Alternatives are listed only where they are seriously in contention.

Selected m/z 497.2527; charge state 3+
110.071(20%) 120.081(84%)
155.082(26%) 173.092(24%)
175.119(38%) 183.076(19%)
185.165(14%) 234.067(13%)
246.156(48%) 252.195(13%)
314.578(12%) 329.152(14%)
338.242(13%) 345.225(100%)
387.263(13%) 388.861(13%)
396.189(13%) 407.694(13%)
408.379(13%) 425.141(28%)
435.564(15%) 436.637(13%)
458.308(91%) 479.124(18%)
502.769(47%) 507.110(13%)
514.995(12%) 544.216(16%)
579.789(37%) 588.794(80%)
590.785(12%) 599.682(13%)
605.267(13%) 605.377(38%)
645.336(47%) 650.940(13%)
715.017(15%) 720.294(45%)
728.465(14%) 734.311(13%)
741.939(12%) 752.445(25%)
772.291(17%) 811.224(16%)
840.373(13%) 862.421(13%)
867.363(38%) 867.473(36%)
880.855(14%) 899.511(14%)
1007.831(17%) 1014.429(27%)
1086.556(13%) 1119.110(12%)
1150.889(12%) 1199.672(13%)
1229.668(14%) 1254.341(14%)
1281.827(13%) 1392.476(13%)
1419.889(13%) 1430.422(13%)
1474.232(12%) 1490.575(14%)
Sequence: EAIGDHDFFLVAR [secure]
Modified residues: none
Calculated mass: 1488.7361 Da
Precursor mass error: +0.1 ppm
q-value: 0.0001
Protein match: Uncharacterized protein (CHLRE_03g200250v5, A8IXQ5)
Protein positions: 179-191
Species: Chlamydomonas reinhardtii
Observed mass: 1488.736 Da
Marked peaks: 345.225 [y_3]; 458.308 [y_4]; 120.081 [immonium F]; 588.794 [y_10^2]; 246.156 [y_2]; 502.769 [y_8^2]; 645.336 [y_11^2]; 720.294 [b_7-H2O]; 867.363 [b_8-H2O]; 175.119 [y_1]; 605.377 [y_5]; 579.789 [y_10-H2O^2]; 867.473 [y_7]; 425.141 [int GDHD]; 1014.429 [b_9-H2O]; 752.445 [y_6]; 173.092 [a_2]; 110.071 [immonium H]; 183.076 [b_2-H2O]; 605.267 [b_6-H2O]

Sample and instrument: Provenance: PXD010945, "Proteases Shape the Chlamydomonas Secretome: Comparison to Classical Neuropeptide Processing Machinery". Material from Chlamydomonas reinhardtii was analysed. Experimental condition: material: soluble secretome of mating gametes; extract: SDS-PAGE gel slice, tryptic digest. Peptides were generated by digestion with trypsin. Mass spectrometer: Orbitrap Fusion.